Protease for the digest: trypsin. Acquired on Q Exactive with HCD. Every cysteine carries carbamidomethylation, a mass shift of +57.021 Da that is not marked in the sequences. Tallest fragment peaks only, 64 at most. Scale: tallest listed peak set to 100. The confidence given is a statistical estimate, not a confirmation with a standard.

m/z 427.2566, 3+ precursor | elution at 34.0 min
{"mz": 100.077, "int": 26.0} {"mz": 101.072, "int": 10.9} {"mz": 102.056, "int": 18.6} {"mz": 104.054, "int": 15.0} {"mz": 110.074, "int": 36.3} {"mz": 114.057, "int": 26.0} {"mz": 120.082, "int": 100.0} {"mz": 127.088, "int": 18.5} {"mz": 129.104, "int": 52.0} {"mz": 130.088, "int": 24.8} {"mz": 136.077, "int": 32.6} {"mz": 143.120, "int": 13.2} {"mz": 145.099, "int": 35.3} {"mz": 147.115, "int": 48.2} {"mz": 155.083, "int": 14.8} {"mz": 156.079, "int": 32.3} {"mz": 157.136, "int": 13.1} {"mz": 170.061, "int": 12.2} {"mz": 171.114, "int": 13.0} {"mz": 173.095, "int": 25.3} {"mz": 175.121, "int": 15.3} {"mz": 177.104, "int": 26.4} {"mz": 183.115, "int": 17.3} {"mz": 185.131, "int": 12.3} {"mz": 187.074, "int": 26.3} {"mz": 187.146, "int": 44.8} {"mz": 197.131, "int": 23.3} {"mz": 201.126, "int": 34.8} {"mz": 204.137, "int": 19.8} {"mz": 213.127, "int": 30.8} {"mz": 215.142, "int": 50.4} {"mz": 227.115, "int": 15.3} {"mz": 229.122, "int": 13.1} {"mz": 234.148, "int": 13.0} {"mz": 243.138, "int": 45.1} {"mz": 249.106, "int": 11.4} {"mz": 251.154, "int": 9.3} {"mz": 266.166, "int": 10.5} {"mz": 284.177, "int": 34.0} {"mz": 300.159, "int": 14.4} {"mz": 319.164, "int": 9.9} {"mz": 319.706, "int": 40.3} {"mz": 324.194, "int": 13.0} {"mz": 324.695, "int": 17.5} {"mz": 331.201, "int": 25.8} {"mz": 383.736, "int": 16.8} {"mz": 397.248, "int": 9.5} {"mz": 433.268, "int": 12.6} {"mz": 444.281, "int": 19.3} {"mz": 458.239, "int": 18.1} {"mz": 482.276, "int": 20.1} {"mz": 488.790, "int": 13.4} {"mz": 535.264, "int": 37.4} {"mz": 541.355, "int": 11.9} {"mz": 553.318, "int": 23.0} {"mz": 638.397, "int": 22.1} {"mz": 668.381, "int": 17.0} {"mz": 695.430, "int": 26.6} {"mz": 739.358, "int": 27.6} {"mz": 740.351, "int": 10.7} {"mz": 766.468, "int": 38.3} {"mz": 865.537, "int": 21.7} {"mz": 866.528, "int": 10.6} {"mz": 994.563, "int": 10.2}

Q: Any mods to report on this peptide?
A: No modification to report.

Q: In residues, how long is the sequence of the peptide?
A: 12 residues.

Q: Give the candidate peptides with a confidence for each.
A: ATLEVAGQLIHK
Posterior probability: 99%
Other possibilities: n/a

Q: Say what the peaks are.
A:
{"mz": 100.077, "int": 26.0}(?) {"mz": 101.072, "int": 10.9}(Imm-Q) {"mz": 102.056, "int": 18.6}(Imm-E) {"mz": 104.054, "int": 15.0}(?) {"mz": 110.074, "int": 36.3}(Imm-H) {"mz": 114.057, "int": 26.0}(?) {"mz": 120.082, "int": 100.0}(?) {"mz": 127.088, "int": 18.5}(?) {"mz": 129.104, "int": 52.0}(y(1)-H2O) {"mz": 130.088, "int": 24.8}(y(1)-NH3) {"mz": 136.077, "int": 32.6}(?) {"mz": 143.120, "int": 13.2}(?) {"mz": 145.099, "int": 35.3}(a(2)) {"mz": 147.115, "int": 48.2}(y(1)) {"mz": 155.083, "int": 14.8}(b(2)-H2O) {"mz": 156.079, "int": 32.3}(?) {"mz": 157.136, "int": 13.1}(?) {"mz": 170.061, "int": 12.2}(?) {"mz": 171.114, "int": 13.0}(?) {"mz": 173.095, "int": 25.3}(b(2)) {"mz": 175.121, "int": 15.3}(?) {"mz": 177.104, "int": 26.4}(?) {"mz": 183.115, "int": 17.3}(?) {"mz": 185.131, "int": 12.3}(?) {"mz": 187.074, "int": 26.3}(?) {"mz": 187.146, "int": 44.8}(?) {"mz": 197.131, "int": 23.3}(?) {"mz": 201.126, "int": 34.8}(?) {"mz": 204.137, "int": 19.8}(?) {"mz": 213.127, "int": 30.8}(?) {"mz": 215.142, "int": 50.4}(?) {"mz": 227.115, "int": 15.3}(?) {"mz": 229.122, "int": 13.1}(?) {"mz": 234.148, "int": 13.0}(?) {"mz": 243.138, "int": 45.1}(?) {"mz": 249.106, "int": 11.4}(?) {"mz": 251.154, "int": 9.3}(?) {"mz": 266.166, "int": 10.5}(y(2)-H2O) {"mz": 284.177, "int": 34.0}(y(2)) {"mz": 300.159, "int": 14.4}(internal-EVA) {"mz": 319.164, "int": 9.9}(?) {"mz": 319.706, "int": 40.3}(y(5)++) {"mz": 324.194, "int": 13.0}(?) {"mz": 324.695, "int": 17.5}(?) {"mz": 331.201, "int": 25.8}(?) {"mz": 383.736, "int": 16.8}(y(7)++) {"mz": 397.248, "int": 9.5}(?) {"mz": 433.268, "int": 12.6}(y(8)++) {"mz": 444.281, "int": 19.3}(?) {"mz": 458.239, "int": 18.1}(?) {"mz": 482.276, "int": 20.1}(?) {"mz": 488.790, "int": 13.4}(y(9)-H2O++) {"mz": 535.264, "int": 37.4}(?) {"mz": 541.355, "int": 11.9}(?) {"mz": 553.318, "int": 23.0}(?) {"mz": 638.397, "int": 22.1}(y(5)) {"mz": 668.381, "int": 17.0}(?) {"mz": 695.430, "int": 26.6}(y(6)) {"mz": 739.358, "int": 27.6}(?) {"mz": 740.351, "int": 10.7}(?) {"mz": 766.468, "int": 38.3}(y(7)) {"mz": 865.537, "int": 21.7}(y(8)) {"mz": 866.528, "int": 10.6}(?) {"mz": 994.563, "int": 10.2}(y(9))

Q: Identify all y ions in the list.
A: y1, y2, y5, y6, y7, y8 and y9.

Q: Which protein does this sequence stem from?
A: Intercellular adhesion molecule 1 (ICAM1, P05362), residues 373 to 384.